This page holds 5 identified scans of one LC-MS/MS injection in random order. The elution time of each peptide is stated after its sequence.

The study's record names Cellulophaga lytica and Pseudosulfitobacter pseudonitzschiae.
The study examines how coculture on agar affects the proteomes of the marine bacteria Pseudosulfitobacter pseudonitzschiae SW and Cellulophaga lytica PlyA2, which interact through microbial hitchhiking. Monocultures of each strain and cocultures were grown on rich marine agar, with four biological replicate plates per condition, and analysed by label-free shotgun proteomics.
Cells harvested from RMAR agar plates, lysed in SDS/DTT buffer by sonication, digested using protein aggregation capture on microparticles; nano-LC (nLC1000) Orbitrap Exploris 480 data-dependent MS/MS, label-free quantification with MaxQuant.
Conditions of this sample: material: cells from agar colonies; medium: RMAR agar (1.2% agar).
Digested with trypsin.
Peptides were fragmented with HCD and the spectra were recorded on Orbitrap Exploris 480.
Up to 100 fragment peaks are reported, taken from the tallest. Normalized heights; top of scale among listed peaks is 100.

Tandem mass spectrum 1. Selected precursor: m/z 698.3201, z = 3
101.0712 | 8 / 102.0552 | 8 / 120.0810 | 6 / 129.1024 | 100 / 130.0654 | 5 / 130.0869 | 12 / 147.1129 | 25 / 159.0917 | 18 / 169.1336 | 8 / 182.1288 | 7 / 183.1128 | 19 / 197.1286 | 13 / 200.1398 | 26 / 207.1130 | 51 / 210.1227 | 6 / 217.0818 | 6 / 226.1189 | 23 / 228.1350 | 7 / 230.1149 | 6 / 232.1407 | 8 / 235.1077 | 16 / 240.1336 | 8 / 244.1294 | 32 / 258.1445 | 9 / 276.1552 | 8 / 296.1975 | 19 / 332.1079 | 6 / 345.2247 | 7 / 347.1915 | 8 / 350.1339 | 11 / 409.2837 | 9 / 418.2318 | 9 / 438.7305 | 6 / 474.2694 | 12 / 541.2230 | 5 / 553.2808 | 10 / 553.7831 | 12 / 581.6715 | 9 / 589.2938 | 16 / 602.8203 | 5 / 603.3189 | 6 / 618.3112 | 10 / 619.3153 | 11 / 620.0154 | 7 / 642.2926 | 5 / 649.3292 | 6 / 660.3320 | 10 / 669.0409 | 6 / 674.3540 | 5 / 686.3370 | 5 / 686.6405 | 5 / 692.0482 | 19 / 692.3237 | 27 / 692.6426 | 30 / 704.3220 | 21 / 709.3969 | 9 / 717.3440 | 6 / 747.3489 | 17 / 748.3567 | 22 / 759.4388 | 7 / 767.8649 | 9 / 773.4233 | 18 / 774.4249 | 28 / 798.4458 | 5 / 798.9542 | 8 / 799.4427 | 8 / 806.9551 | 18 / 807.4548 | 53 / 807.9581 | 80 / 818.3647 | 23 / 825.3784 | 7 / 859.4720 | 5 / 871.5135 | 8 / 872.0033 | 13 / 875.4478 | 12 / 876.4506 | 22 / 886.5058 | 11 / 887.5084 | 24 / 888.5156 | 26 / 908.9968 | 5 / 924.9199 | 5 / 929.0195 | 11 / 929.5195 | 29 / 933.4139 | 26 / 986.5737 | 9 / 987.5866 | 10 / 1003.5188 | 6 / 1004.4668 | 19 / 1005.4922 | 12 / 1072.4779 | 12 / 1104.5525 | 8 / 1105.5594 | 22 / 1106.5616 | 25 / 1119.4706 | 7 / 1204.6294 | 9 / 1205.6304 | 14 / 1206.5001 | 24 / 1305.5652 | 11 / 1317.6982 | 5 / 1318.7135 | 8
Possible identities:
#1 QVSEDTKVSDWNDDEIGR, probability 99%
Labelled peaks: 101.0712 a1; 102.0552 E immonium; 159.0917 W immonium; 200.1398 a2; 210.1227 b2-H2O; 228.1350 b2; 232.1407 y2; 332.1079 int(SED); 345.2247 y3; 474.2694 y4; 541.2230 b5-H2O; 589.2938 y5; 692.3237 parent-H2O³⁺; 692.6426 parent-NH3³⁺; 704.3220 y6; 717.3440 y12²⁺; 767.8649 y13²⁺; 818.3647 y7; 825.3784 y14²⁺; 933.4139 y16²⁺; 1072.4779 b10-NH3; 1119.4706 y9; 1206.5001 y10; 1305.5652 y11
Elution time: 23.3 minutes

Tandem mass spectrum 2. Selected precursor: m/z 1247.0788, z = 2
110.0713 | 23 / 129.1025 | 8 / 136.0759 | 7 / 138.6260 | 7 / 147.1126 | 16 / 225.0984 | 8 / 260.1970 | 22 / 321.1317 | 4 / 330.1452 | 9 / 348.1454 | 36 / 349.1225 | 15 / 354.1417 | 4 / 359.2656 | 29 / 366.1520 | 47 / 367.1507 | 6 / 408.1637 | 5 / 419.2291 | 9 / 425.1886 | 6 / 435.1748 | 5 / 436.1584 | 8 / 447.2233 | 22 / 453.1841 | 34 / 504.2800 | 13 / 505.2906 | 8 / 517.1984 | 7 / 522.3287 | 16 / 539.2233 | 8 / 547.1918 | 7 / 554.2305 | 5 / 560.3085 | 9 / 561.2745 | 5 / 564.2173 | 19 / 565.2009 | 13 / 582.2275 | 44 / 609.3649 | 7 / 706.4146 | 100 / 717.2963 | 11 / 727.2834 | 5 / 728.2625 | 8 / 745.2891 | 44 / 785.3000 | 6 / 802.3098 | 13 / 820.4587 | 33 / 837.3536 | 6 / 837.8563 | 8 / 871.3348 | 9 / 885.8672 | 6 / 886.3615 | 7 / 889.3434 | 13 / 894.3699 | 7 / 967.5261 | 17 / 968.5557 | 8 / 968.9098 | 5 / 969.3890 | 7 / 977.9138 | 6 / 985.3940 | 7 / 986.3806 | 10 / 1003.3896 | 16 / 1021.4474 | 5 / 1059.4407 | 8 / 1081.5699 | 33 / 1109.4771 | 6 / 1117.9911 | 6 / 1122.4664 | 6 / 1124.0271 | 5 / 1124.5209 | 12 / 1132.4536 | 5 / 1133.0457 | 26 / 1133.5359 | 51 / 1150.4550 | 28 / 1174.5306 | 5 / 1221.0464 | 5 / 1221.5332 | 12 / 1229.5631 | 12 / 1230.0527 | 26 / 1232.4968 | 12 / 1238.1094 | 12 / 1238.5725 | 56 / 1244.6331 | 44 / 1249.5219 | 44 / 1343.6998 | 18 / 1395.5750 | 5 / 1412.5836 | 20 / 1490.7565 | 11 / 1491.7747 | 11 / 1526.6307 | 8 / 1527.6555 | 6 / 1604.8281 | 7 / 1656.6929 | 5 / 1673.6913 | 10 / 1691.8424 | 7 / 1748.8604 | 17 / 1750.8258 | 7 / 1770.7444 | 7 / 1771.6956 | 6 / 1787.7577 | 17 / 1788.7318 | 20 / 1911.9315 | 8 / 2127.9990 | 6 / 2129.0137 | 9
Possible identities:
#1 NNHSEYGSNFVYNFNPSYVIK, probability 99%
Labelled peaks: 110.0713 H immonium; 129.1025 y1-H2O; 136.0759 Y immonium; 147.1126 y1; 225.0984 int(HS); 260.1970 y2; 348.1454 b3-H2O; 349.1225 b3-NH3; 354.1417 int(HSE); 359.2656 y3; 366.1520 b3; 425.1886 a4; 435.1748 b4-H2O; 436.1584 b4-NH3; 447.2233 int(PSYV); 453.1841 b4; 522.3287 y4; 539.2233 int(YNFN); 554.2305 a5; 560.3085 int(PSYVI); 564.2173 b5-H2O; 565.2009 b5-NH3; 582.2275 b5; 609.3649 y5; 706.4146 y6; 717.2963 a6; 727.2834 b6-H2O; 728.2625 b6-NH3; 745.2891 b6; 802.3098 b7; 820.4587 y7; 837.3536 b14²⁺; 837.8563 b14²⁺ 13C; 871.3348 b8-H2O; 885.8672 b15-NH3²⁺; 886.3615 b15-NH3²⁺ 13C; 889.3434 b8; 894.3699 b15²⁺; 967.5261 y8; 1003.3896 b9; 1059.4407 b18-NH3²⁺; 1081.5699 y9; 1122.4664 a10; 1124.0271 y19-H2O²⁺; 1124.5209 y19-NH3²⁺; 1132.4536 b10-H2O; 1133.0457 y19²⁺; 1150.4550 b10; 1221.5332 a11; 1232.4968 b11-NH3; 1238.5725 parent-NH3²⁺; 1244.6331 y10; 1249.5219 b11; 1343.6998 y11; 1412.5836 b12; 1490.7565 y12; 1526.6307 b13; 1673.6913 b14; 1691.8424 y14; 1748.8604 y15; 1787.7577 b15; 1911.9315 y16; 2127.9990 y18; 2129.0137 y18 13C
Elution time: 35.4 minutes

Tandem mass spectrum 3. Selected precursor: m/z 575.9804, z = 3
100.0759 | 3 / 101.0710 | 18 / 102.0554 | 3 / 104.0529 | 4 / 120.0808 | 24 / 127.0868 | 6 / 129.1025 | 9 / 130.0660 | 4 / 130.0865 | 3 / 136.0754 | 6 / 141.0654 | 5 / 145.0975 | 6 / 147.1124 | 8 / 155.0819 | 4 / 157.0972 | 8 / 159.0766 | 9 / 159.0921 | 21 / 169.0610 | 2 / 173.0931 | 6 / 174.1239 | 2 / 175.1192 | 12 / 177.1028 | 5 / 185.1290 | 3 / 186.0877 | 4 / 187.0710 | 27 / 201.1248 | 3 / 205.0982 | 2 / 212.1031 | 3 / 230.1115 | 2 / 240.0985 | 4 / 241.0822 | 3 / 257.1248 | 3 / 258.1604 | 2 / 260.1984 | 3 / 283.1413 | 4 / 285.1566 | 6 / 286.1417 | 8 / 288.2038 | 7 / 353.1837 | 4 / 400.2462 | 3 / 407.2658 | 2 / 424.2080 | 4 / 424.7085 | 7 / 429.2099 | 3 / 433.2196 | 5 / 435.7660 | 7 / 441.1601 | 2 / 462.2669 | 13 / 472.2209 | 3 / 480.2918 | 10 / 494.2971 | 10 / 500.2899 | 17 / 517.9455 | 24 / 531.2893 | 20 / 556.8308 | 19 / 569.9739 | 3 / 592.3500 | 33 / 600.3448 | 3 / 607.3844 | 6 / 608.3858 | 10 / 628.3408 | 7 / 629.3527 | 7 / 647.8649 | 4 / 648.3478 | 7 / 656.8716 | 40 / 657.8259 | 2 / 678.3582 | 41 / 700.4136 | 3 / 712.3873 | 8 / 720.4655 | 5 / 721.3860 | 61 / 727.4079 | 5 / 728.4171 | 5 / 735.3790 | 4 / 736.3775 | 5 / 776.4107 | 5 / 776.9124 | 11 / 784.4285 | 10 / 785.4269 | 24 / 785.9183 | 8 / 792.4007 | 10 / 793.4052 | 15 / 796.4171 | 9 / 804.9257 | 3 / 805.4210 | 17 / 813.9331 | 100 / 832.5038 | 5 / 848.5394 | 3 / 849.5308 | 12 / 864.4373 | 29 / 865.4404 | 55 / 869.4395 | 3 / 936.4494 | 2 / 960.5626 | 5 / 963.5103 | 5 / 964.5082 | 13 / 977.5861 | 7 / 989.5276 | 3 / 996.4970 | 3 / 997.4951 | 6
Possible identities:
#1 VGQEEAIEAVANAIRR, probability 99%
Labelled peaks: 101.0710 Q immonium; 102.0554 E immonium; 129.1025 a2; 157.0972 b2; 175.1192 y1; 257.1248 int(ANA); 285.1566 b3; 400.2462 y7²⁺; 435.7660 y8²⁺; 500.2899 y9²⁺; 556.8308 y10²⁺; 569.9739 parent-H2O³⁺; 592.3500 y11²⁺; 647.8649 y12-H2O²⁺; 656.8716 y12²⁺; 712.3873 y13-H2O²⁺; 721.3860 y13²⁺; 776.4107 b15²⁺; 776.9124 y14-NH3²⁺; 785.4269 y14²⁺; 804.9257 y15-H2O²⁺; 805.4210 y15-NH3²⁺; 813.9331 y15²⁺
Elution time: 34.9 minutes

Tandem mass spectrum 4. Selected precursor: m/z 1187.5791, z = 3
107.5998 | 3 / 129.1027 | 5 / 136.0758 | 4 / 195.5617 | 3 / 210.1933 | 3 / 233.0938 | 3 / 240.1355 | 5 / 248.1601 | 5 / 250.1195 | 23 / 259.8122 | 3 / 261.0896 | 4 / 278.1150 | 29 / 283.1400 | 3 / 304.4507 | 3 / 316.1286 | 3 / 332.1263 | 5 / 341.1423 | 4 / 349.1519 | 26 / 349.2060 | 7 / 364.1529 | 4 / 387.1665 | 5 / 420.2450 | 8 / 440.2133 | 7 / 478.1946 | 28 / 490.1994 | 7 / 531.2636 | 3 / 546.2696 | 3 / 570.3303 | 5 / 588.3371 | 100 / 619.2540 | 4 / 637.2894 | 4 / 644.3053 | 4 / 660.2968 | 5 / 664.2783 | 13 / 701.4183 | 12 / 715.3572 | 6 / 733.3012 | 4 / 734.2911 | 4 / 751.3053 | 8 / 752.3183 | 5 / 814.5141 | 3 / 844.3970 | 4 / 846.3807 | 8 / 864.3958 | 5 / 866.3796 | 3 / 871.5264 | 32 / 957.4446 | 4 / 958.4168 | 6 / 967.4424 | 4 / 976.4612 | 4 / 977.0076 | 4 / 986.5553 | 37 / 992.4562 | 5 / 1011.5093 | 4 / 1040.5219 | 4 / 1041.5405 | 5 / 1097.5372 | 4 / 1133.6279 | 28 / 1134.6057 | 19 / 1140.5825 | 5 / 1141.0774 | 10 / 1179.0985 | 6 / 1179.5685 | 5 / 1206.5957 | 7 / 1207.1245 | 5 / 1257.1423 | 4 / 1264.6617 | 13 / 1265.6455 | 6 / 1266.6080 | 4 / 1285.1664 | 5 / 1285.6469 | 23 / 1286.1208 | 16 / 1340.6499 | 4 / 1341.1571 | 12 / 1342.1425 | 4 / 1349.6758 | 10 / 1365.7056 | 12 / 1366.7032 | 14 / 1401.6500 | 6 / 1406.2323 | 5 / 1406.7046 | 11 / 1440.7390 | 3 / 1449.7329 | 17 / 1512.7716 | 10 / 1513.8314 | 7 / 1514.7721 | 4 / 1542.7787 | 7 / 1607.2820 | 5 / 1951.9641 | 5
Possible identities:
#1 NYAEWSLQGTMAEKPENVFTMFN(+0.98)GLIPAATTK, probability 99%
Labelled peaks: 129.1027 y1-H2O; 136.0758 Y immonium; 233.0938 int(TM); 240.1355 int(PAA); 248.1601 y2; 250.1195 a2; 261.0896 b2-NH3; 278.1150 b2; 316.1286 int(EW); 332.1263 b3-NH3; 349.1519 b3; 349.2060 y3; 364.1529 int(YAE); 387.1665 int(AEW); 420.2450 y4; 440.2133 int(PENV); 478.1946 b4; 570.3303 y6-H2O; 588.3371 y6; 664.2783 b5; 701.4183 y7; 733.3012 b6-H2O; 734.2911 b6-NH3; 751.3053 b6; 814.5141 y8; 846.3807 b7-H2O; 864.3958 b7; 871.5264 y9; 986.5553 y10; 992.4562 b8; 1133.6279 y11; 1140.5825 y21²⁺; 1141.0774 y21²⁺ 13C; 1264.6617 y12; 1340.6499 y25-NH3²⁺; 1341.1571 y25-NH3²⁺ 13C; 1365.7056 y13; 1366.7032 y13 13C; 1440.7390 y27-NH3²⁺; 1512.7716 y14; 1951.9641 y18
Elution time: 49.1 minutes

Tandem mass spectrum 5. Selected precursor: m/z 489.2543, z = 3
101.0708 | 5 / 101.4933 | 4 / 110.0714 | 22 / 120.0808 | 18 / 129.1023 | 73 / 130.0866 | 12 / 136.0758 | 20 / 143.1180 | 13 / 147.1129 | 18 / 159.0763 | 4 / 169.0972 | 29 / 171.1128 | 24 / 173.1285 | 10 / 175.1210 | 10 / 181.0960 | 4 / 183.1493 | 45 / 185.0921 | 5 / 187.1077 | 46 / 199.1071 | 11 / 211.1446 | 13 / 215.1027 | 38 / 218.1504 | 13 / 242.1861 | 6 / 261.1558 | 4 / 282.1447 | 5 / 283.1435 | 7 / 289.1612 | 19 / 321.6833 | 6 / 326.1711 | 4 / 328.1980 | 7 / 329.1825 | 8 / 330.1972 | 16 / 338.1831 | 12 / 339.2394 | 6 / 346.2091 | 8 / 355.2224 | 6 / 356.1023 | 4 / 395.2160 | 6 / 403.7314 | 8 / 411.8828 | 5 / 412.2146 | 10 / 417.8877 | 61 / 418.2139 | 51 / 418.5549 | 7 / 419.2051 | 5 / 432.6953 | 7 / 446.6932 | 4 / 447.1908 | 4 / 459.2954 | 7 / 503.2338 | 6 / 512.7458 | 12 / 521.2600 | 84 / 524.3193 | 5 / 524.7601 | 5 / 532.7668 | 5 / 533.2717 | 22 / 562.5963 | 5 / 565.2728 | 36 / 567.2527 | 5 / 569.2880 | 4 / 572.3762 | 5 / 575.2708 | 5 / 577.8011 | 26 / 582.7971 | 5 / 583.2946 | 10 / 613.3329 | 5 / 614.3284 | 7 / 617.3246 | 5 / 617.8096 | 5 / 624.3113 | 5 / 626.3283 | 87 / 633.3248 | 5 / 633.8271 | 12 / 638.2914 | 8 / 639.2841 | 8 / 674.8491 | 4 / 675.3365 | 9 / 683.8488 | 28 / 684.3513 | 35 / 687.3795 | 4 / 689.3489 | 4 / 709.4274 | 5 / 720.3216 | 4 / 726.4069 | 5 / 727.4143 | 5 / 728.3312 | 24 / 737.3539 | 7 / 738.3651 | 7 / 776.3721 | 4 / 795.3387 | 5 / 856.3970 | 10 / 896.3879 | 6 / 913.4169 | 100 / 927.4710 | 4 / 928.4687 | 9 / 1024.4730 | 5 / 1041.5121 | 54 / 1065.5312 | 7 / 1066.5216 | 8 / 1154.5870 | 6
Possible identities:
#1 VDPIKGQYFENR, probability 99%
Labelled peaks: 101.0708 Q immonium; 120.0808 F immonium; 136.0758 Y immonium; 175.1210 y1; 183.1493 int(PI-CO); 187.1077 a2; 211.1446 int(PI); 215.1027 b2; 242.1861 int(IK); 283.1435 y4²⁺; 289.1612 y2; 326.1711 int(DPI); 339.2394 int(PIK); 417.8877 y10³⁺; 512.7458 y8-NH3²⁺; 521.2600 y8²⁺; 524.3193 int(PIKGQ); 565.2728 y4; 569.2880 y9-NH3²⁺; 577.8011 y9²⁺; 617.3246 y10-H2O²⁺; 617.8096 y10-NH3²⁺; 626.3283 y10²⁺; 683.8488 y11²⁺; 684.3513 y11²⁺ 13C; 687.3795 int(PIKGQY); 728.3312 y5; 856.3970 y6; 896.3879 y7-NH3; 913.4169 y7; 1041.5121 y8; 1154.5870 y9
Elution time: 21.8 minutes